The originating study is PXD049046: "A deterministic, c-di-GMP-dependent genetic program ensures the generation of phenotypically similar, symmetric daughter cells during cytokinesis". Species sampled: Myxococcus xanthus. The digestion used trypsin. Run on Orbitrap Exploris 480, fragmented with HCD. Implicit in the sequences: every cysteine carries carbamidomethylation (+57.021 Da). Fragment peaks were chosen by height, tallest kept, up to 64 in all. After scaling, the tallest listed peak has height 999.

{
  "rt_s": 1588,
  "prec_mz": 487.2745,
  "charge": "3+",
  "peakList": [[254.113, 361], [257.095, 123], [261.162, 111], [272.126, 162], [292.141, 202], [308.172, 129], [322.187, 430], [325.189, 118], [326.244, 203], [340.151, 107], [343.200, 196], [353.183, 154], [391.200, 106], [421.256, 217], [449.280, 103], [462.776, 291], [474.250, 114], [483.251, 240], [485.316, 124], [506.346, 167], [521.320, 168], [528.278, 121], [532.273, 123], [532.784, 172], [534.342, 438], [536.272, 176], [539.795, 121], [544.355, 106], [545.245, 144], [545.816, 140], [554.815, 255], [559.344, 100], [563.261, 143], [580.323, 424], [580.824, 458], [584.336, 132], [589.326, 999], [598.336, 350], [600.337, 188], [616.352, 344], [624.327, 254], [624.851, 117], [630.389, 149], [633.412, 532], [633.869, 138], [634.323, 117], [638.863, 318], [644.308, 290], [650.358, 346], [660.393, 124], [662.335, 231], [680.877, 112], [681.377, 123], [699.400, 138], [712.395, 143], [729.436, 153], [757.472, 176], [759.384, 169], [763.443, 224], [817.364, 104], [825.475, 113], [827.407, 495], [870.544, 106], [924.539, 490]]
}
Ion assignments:
mz,ion
536.27,y5
827.41,y8
532.27,y10++
624.33,y12++
680.88,y13++
326.24,b3
534.34,b5
633.41,b6
924.54,b9
462.78,b9++
554.82,b11++
598.34,b12++
545.82,b11-H2O++
589.33,b12-H2O++
638.86,b13-H2O++
506.35,a5
254.11,int PSS-H2O
272.13,int PSS
292.14,int PGH
308.17,int AHV
322.19,int LAH
421.26,int LAHV
563.26,int PGHPSS
681.38,y13++ M+1
Top hit: VLLAHVPGHPSSVF (secure, 99%)
Chemical formula: C69H106N18O17; Calculated monoisotopic mass: 1458.7983 Da; Bonds covered: 9 of 13; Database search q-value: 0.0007; Observed mass: 1458.802 Da